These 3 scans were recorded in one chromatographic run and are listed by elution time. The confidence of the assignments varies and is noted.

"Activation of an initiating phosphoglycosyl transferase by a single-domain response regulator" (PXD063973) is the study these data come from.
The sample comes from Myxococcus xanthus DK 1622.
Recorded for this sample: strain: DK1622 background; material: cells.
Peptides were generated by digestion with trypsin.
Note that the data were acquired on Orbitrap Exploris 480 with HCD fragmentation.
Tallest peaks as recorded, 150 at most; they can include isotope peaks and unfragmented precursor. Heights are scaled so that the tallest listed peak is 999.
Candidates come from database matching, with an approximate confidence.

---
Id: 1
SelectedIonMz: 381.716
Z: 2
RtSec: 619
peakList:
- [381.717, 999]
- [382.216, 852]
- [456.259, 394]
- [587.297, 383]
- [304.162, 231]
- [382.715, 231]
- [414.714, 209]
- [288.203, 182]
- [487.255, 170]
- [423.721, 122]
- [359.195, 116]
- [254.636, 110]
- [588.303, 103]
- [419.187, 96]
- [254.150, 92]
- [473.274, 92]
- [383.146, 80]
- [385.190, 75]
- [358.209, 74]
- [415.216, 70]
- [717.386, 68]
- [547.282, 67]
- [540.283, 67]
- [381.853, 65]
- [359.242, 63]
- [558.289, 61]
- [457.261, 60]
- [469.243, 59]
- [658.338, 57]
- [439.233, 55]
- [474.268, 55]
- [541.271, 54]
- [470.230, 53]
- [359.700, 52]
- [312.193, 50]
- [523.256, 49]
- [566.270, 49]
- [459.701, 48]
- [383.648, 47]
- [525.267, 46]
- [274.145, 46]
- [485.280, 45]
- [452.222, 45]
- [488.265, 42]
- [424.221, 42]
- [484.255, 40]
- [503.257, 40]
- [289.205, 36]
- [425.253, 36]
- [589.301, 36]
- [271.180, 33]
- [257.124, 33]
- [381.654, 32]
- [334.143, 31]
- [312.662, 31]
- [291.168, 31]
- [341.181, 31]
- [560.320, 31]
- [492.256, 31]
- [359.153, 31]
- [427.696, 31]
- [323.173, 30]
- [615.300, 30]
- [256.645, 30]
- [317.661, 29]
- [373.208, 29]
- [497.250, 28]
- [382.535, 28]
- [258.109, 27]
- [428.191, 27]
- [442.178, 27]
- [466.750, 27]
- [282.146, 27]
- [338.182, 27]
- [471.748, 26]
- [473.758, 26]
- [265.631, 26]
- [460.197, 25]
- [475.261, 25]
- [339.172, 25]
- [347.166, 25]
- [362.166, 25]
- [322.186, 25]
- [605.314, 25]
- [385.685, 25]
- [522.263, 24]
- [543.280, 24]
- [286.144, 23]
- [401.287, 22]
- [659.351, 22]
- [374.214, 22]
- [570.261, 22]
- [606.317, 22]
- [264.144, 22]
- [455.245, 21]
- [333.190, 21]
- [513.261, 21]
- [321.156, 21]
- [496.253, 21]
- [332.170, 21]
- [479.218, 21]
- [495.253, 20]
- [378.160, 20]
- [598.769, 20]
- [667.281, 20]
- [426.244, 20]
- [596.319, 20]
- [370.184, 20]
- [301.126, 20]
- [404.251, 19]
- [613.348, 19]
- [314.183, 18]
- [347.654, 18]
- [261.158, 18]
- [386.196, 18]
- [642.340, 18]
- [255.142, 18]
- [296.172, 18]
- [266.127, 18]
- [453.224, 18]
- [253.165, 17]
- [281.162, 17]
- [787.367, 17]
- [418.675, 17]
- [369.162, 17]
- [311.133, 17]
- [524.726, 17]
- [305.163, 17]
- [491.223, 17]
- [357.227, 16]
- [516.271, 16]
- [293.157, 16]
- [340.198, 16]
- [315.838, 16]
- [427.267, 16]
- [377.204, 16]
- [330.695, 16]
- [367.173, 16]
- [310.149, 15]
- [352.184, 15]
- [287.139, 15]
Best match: none found

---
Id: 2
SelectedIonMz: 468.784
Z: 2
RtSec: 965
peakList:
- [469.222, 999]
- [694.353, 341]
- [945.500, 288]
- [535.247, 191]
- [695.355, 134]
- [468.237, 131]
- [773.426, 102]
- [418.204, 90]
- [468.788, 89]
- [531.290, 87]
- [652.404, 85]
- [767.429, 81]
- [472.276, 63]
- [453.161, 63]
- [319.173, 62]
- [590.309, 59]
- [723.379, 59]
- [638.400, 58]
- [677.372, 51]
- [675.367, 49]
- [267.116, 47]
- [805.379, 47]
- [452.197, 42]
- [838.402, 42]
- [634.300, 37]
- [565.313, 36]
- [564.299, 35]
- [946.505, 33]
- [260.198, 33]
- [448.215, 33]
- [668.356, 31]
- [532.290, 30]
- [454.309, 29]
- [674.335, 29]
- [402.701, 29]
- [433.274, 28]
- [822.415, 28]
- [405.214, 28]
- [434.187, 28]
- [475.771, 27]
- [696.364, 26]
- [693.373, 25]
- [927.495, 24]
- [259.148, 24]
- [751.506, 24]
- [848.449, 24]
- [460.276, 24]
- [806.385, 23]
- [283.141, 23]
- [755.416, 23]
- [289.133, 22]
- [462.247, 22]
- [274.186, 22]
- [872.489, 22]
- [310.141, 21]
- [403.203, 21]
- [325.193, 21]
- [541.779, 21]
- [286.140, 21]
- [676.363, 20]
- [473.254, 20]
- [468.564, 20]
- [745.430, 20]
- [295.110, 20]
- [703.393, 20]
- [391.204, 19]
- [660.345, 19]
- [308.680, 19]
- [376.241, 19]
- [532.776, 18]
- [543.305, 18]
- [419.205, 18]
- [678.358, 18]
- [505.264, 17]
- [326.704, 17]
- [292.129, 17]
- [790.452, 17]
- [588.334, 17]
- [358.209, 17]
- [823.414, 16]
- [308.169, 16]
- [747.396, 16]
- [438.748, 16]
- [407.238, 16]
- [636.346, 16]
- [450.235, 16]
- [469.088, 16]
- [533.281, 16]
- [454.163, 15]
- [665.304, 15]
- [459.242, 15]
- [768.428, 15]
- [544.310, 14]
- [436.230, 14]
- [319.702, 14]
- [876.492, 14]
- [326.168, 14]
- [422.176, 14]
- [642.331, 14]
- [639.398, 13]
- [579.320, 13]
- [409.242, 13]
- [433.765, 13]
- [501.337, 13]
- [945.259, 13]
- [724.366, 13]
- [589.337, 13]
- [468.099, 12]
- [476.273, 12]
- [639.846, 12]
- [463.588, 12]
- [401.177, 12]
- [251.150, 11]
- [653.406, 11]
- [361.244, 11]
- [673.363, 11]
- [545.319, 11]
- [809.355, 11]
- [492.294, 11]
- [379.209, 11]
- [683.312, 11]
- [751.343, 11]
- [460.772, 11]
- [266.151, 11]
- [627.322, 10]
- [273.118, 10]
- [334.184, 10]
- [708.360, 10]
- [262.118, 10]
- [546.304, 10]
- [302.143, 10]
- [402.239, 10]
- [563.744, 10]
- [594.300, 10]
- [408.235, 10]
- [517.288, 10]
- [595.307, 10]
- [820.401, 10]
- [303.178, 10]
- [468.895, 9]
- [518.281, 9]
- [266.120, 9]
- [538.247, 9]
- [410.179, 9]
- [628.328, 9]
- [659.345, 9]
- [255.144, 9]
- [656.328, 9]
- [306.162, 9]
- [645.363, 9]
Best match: ANLHQLLK
Confidence: 0.90
Assignments:
y2	260.20
y5 2+	319.70
y6 2+	376.24
a4	408.24
y7 2+	433.27
b4	436.23
prec-NH3 2+	460.28
prec 2+	468.79
y4	501.34
b5	564.30
y5	638.40
y5 isotope	639.40
b6-NH3	660.35
b6	677.37
b7-NH3	773.43
b7	790.45

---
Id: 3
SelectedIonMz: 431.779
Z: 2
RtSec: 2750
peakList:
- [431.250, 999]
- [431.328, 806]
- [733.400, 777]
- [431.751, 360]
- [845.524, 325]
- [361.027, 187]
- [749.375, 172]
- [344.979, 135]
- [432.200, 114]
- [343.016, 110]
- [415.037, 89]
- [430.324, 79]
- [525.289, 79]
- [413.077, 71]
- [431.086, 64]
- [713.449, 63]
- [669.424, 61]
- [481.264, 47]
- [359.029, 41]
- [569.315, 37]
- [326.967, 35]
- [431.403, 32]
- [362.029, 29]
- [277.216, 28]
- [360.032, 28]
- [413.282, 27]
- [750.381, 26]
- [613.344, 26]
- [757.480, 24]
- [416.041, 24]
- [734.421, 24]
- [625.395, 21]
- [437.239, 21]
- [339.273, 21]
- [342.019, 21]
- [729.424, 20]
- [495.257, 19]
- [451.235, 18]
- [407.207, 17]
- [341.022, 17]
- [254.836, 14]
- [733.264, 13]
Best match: no confident match